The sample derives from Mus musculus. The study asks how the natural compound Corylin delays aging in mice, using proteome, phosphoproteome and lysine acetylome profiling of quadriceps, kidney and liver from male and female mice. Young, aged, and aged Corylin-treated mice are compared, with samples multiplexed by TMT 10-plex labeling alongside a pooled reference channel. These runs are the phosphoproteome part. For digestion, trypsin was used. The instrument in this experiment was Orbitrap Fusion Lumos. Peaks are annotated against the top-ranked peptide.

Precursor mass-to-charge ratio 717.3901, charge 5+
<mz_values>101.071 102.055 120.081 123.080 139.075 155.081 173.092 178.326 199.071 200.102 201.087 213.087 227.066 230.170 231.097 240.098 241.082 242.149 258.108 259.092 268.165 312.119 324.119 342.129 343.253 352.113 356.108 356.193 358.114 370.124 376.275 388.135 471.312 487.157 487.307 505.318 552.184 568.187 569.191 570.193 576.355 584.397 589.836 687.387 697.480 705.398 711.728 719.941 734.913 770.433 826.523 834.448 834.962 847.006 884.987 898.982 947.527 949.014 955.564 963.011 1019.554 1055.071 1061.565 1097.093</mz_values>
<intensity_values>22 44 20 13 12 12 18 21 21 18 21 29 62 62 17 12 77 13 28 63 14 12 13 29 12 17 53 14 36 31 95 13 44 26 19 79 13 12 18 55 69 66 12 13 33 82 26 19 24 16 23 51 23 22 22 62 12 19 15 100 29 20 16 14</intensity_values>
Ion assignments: {"376.28": "y1 +K(tmt)", "505.32": "y2 +E", "576.36": "y3 +A", "705.40": "y4 +E", "834.45": "y5 +E", "947.53": "y6 +L", "1061.57": "y7 +N", "343.25": "b1 +(tmt)-I", "471.31": "b2 +Q", "584.40": "b3 +L", "697.48": "b4 +L", "826.52": "b5 +E", "955.56": "b6 +E", "734.91": "b10 2+", "770.43": "b11 2+ +A", "898.98": "b13 2+ +QE", "963.01": "b14 2+ +Q", "1019.55": "b15 2+ +L", "1055.07": "b16 2+ +A", "487.31": "y2-H2O", "687.39": "y4-H2O", "884.99": "y14-H2O 2+", "155.08": "internal AT-H2O", "173.09": "internal AT", "200.10": "internal AQ", "201.09": "internal EA", "231.10": "internal EE-CO", "240.10": "internal QE-H2O", "241.08": "internal EE-H2O", "242.15": "internal QL", "258.11": "internal QE", "259.09": "internal EE", "356.19": "internal LQN", "370.12": "internal EEE-H2O", "388.14": "internal EEE", "101.07": "immonium Q", "102.06": "immonium E", "230.17": "cleaved tag"}
Sequence: (tmt)-IQLLEEELDRAQEQLATALQNLEEAEK(tmt), 99%
Elemental formula: C149[13C]8H262N38[15N]2O54
Precursor error: -1.5 ppm
Intensity explained: 69%
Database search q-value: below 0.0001
Order not shown by the fragments: E7-R10, Q12-E13, T17-Q20